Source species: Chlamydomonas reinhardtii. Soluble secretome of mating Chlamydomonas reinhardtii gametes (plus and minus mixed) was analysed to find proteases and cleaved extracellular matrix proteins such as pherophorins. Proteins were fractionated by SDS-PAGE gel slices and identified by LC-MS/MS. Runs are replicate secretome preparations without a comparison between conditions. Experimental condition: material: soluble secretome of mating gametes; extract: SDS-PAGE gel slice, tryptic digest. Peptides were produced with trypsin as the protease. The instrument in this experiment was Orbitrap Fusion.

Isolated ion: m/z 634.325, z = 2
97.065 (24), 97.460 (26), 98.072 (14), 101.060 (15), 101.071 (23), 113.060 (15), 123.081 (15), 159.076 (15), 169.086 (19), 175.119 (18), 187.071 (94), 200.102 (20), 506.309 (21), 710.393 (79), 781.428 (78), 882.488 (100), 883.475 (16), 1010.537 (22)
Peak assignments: y1 +R at 175.119, y4 +AFL at 506.309, y6 +GF at 710.393, y7 +A at 781.428, y8 +T at 882.488, y9 +Q at 1010.537, b2 +DA at 187.071, a2 at 159.076, int. AQ at 200.102, imm(Q) at 101.071
First choice: DAAQTAGFAFLR
Chance of being right: 99%
PTMs: none
Elemental formula: C57H86N16O17
Calculated mass: 1266.6357 Da
Share of listed intensity explained: 76%
Bonds covered: 7 of 11
From protein: Uncharacterized protein (CHLRE_05g233050v5, A8JG73)
Residues: 144-155
Taxon: Chlamydomonas reinhardtii
Neutral mass: 1266.635 Da